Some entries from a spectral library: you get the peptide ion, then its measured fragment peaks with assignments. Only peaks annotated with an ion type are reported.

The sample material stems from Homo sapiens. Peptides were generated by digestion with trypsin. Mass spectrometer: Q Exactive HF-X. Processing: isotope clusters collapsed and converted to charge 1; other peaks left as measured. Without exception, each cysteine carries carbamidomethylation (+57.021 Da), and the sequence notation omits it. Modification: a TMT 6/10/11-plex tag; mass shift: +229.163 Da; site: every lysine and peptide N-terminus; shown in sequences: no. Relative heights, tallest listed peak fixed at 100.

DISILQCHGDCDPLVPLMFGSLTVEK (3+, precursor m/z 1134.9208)
- 110.071 / 8 [H immonium]
- 183.149 / 8 [int(PL-CO)]
- 211.144 / 13 [int(PL)]
- 230.170 / 9 [whole tag]
- 342.184 / 5 [int(PLM)]
- 345.197 / 7 [b1]
- 376.275 / 13 [y1]
- 505.318 / 12 [y2]
- 545.313 / 7 [b3]
- 604.387 / 8 [y3]
- 658.397 / 11 [b4]
- 705.434 / 12 [y4]
- 771.482 / 13 [b5]
- 818.519 / 5 [y5]
- 899.540 / 12 [b6]
- 905.551 / 5 [y6]
- 962.572 / 12 [y7]
- 1059.570 / 9 [b7]
- 1109.640 / 11 [y8]
- 1168.635 / 5 [a8]
- 1196.629 / 9 [b8]
- 1240.680 / 6 [y9]
- 1253.651 / 6 [b9]
- 1368.678 / 18 [b10]
- 1450.816 / 32 [y11]
- 1500.714 / 7 [a11]
- 1528.709 / 7 [b11]
- 1625.720 / 13 [b12-H2O]
- 1643.736 / 100 [b12]
- 1740.788 / 16 [b13]
- 1825.877 / 22 [a14]
- 1835.858 / 3 [b14-H2O]
- 1853.871 / 26 [b14]
- 1924.945 / 5 [a15]
- 1952.941 / 9 [b15]
Est. probability: 0.99

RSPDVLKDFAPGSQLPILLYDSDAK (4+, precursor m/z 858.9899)
- 120.081 / 10 [F immonium]
- 136.076 / 7 [Y immonium]
- 183.149 / 11 [int(LP-CO)]
- 211.144 / 10 [int(LP)]
- 230.170 / 10 [whole tag]
- 324.228 / 9 [int(LPI)]
- 376.275 / 17 [y1]
- 447.313 / 19 [y2]
- 562.339 / 6 [y3]
- 649.372 / 15 [y4]
- 685.383 / 4 [b4]
- 764.399 / 18 [y5]
- 927.462 / 26 [y6]
- 1040.545 / 11 [y7]
- 1153.628 / 5 [y8]
- 1363.765 / 4 [y10]
- 1369.824 / 24 [b8]
- 1516.889 / 4 [b9]
- 1559.931 / 5 [a10]
- 1587.930 / 15 [b10]
- 1829.035 / 6 [b13]
- 1929.096 / 24 [a14]
- 1939.079 / 17 [b14-H2O]
- 1957.091 / 100 [b14]
- 2042.178 / 11 [a15]
- 2070.176 / 96 [b15]
- 2167.223 / 15 [b16]
- 2252.315 / 4 [a17]
- 2280.313 / 29 [b17]
Est. probability: 0.99

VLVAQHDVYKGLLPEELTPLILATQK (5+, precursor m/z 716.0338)
- 110.071 / 6 [H immonium]
- 183.149 / 11 [int(LP-CO)]
- 211.144 / 12 [int(LP)]
- 227.103 / 7 [int(PE)]
- 230.170 / 7 [whole tag]
- 324.228 / 5 [int(LLP)]
- 356.145 / 10 [int(PEE)]
- 376.276 / 22 [y1]
- 469.229 / 5 [int(LPEE)]
- 487.308 / 4 [y2-NH3]
- 504.334 / 15 [y2]
- 605.382 / 28 [y3]
- 658.408 / 10 [y4-H2O]
- 676.419 / 17 [y4]
- 740.487 / 5 [b5]
- 771.493 / 7 [y5-H2O]
- 789.505 / 8 [y5]
- 992.573 / 15 [b7]
- 1063.646 / 3 [a8]
- 1091.642 / 10 [b8]
- 1611.963 / 11 [b10]
- 1668.985 / 14 [b11]
- 1754.074 / 13 [a12]
- 1782.069 / 44 [b12]
- 1867.158 / 5 [a13]
- 1895.152 / 100 [b13]
- 2121.248 / 17 [b15]
- 2222.296 / 3 [a16]
- 2250.291 / 47 [b16]
- 2363.375 / 17 [b17]
- 2446.411 / 31 [b18-H2O]
- 2464.424 / 16 [b18]
- 2561.478 / 6 [b19]
Est. probability: 0.99